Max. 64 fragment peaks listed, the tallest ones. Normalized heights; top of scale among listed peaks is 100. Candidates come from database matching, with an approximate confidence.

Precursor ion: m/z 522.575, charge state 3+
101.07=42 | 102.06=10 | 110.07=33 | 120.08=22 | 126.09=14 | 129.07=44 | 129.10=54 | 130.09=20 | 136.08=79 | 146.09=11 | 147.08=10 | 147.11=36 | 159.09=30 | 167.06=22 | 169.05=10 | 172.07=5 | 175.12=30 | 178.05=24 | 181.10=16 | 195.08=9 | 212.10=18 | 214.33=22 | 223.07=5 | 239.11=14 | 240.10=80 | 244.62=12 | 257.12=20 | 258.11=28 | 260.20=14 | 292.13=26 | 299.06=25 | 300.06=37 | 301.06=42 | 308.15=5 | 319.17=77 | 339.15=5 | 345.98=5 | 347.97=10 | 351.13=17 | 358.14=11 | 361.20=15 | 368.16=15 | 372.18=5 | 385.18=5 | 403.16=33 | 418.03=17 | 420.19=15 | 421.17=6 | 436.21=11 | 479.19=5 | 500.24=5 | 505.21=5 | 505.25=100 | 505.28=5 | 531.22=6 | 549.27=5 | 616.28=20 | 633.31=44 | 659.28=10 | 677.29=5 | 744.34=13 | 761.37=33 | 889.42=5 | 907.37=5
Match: EQYQQQQQWGSR 99%
Elemental formula: C66H96N22O23; Monoisotopic mass: 1564.7019 Da; Explained intensity: 55%; Bonds covered: 8 of 11; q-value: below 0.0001; Organism: Mus musculus; Stretches of unproven order: E1-Q2, G10-S11
Annotated peaks:
175.12  y1
319.17  y3
505.25  y4
633.31  y5
761.37  y6
889.42  y7
258.11  b2
421.17  b3
677.29  b5
244.62  y4-NH3++
616.28  y5-NH3
308.15  y5-H2O++
744.34  y6-NH3
372.18  y6-H2O++
436.21  y7-H2O++
500.24  y8-H2O++
240.10  b2-H2O
403.16  b3-H2O
531.22  b4-H2O
659.28  b5-H2O
102.06  a1
257.12  internal-QQ
292.13  internal-QY
385.18  internal-QQQ
420.19  internal-QYQ
101.07  Imm-Q
136.08  Imm-Y
159.09  Imm-W

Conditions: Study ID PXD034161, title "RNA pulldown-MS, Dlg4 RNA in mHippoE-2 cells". The sample is from Mus musculus. The sample: strain: mHippoE-2; material: hippocampal cell line lysate; extract: RNA pulldown, streptavidin-agarose, biotin elution. enzyme=trypsin. Tandem mass spectra were obtained on Q Exactive HF.